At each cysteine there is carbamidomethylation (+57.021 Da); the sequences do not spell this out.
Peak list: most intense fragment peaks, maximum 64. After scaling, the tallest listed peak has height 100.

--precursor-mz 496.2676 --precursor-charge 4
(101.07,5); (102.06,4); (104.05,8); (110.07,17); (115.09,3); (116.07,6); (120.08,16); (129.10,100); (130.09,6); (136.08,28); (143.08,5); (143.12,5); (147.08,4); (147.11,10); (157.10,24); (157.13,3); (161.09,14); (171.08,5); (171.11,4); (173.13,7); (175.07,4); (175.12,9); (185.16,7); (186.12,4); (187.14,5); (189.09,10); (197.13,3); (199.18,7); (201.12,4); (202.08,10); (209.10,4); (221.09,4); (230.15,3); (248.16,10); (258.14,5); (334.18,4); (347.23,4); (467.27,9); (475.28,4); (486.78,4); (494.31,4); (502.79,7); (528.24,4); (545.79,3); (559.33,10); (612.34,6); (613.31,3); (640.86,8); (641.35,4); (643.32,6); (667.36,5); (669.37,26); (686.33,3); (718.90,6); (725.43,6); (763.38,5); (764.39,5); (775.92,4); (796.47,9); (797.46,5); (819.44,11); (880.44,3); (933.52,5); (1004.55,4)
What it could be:
  GVTSSNVGYLAHAIHQVTK (0.99)
Monoisotopic mass: 1981.0381 Da; Explained intensity: 75%; Source protein: Aspartate aminotransferase, mitochondrial (GOT2, P00505); Taxon: Homo sapiens; Residues the ladder does not order: G1-V2
Matched peaks: 129.10: a2; 136.08: imm. Y; 669.37: y12^2+; 157.10: b2; 110.07: imm. H; 161.09: int(TS-CO); 819.44: y15^2+; 202.08: int(SN); 248.16: y2; 147.11: y1; 189.09: int(TS); 559.33: y10^2+; 467.27: y8^2+; 796.47: y7; 640.86: y11^2+; 173.13: int(VT-CO); 502.79: y9^2+; 718.90: y13^2+; 130.09: y1-NH3; 612.34: y5; 725.43: y6; 116.07: y2-NH3^2+; 933.52: y8; 258.14: b3; 101.07: imm. Q; 171.08: int(TS-H2O); 775.92: y14^2+; 528.24: b6-H2O; 147.08: int(SS-CO); 1004.55: y9; 221.09: int(GY); 475.28: y4; 347.23: y3; 175.07: int(SS); 209.10: int(AH); 334.18: int(GYL); 201.12: int(VT); 230.15: a3

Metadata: Sample organism: Homo sapiens. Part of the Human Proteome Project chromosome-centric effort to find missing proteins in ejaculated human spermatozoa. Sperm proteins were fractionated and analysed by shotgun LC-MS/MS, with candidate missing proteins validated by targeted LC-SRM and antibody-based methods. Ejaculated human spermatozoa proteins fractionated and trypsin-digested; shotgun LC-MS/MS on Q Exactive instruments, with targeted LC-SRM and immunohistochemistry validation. Sample details: material: ejaculated spermatozoa. How were the ions fragmented? By HCD.